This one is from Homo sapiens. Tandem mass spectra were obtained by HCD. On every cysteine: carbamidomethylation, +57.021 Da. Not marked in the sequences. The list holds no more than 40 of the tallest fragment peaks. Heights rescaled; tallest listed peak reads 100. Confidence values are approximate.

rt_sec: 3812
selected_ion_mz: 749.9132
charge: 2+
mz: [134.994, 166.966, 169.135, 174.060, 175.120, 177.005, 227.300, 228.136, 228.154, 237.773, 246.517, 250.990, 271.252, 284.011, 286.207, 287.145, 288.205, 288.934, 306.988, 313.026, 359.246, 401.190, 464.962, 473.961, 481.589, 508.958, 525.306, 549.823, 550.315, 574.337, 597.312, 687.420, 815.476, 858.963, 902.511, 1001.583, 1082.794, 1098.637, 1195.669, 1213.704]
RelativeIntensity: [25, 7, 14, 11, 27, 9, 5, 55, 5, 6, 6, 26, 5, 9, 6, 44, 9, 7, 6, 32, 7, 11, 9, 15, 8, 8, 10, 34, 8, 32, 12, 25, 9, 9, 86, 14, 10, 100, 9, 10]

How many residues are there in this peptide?
Number of residues: 13.

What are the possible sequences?
- (+42.01)-MLNPVSQLSQAIR (prob. 0.99)

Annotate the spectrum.
1098.64,y10
902.51,y8
228.14,internal LN
287.15,b2
549.82,y10^2
574.34,y5
175.12,y1
687.42,y6
1001.58,y9
597.31,b5
401.19,b3
174.06,b1
525.31,internal PVSQL
1195.67,y11-17
288.21,y2
815.48,y7
359.25,y3

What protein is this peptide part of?
Centrosomal protein of 170 kDa protein B (CEP170B, Q9Y4F5), residues 1436 to 1448.

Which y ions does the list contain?
y1, y2, y3, y5, y6, y7, y8, y9 and y10.

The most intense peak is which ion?
m/z 1098.637 is y10: the last 10 residues (PVSQLSQAIR), charge 1+.

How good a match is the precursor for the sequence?
Error in ppm: +9.7 (calculated m/z 749.9060).